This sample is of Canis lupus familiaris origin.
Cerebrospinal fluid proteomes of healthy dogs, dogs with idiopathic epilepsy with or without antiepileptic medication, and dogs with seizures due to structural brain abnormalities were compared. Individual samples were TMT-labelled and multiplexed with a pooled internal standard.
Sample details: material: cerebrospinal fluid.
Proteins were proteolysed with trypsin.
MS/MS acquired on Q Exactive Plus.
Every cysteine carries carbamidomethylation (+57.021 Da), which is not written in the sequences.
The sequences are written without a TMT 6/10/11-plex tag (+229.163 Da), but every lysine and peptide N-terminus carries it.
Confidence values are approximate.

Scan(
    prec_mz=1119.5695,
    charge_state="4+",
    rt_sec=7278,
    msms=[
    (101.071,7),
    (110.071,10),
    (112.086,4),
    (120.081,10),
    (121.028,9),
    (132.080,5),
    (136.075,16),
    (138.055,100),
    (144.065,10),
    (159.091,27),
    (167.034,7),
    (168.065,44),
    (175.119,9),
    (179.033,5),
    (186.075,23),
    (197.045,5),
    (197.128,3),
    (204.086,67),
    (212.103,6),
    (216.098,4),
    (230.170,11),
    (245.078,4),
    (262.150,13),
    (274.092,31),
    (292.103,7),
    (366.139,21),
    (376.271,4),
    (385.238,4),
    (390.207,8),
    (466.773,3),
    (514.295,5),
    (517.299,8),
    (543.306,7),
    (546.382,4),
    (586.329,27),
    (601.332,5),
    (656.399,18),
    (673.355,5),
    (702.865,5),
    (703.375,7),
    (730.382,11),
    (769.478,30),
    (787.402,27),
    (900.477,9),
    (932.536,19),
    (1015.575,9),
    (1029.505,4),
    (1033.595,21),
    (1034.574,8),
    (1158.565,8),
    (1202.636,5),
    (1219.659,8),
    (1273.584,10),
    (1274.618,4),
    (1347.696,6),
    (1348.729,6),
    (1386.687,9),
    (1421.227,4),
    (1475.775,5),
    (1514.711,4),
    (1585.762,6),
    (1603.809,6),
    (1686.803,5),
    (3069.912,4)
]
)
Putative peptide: QGQIIYTWQGAQSTQDEVAASAILTAQLDEELGGSPVQSR
Confidence in the match: confident, 99%
Other contenders: none found
Error: +0.8 ppm
Backbone bonds with an ion: 23 of 39
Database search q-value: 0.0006
Protein: Gelsolin (GSN, A0A8I3P0N3)
Protein positions: 575-614
Taxon: Canis lupus
Precursor neutral mass: 4474.249 Da
Assigned peaks: 101.071 immonium Q, 112.086 immonium R-NH3, 136.075 immonium Y, 159.091 immonium W, 175.119 y1, 230.170 tag ion, 262.150 y2, 390.207 y3, 543.306 b3, 586.329 y5, 656.399 b4, 673.355 y6, 730.382 y7, 769.478 b5, 787.402 y8, 900.477 y9, 932.536 b6, 1015.575 b7-H2O, 1033.595 b7, 1158.565 y11, 1202.636 b8-NH3, 1219.659 b8, 1273.584 y12, 1347.696 b9, 1386.687 y13, 1475.775 b11, 1514.711 y14, 1585.762 y15, 1603.809 b12, 1686.803 y16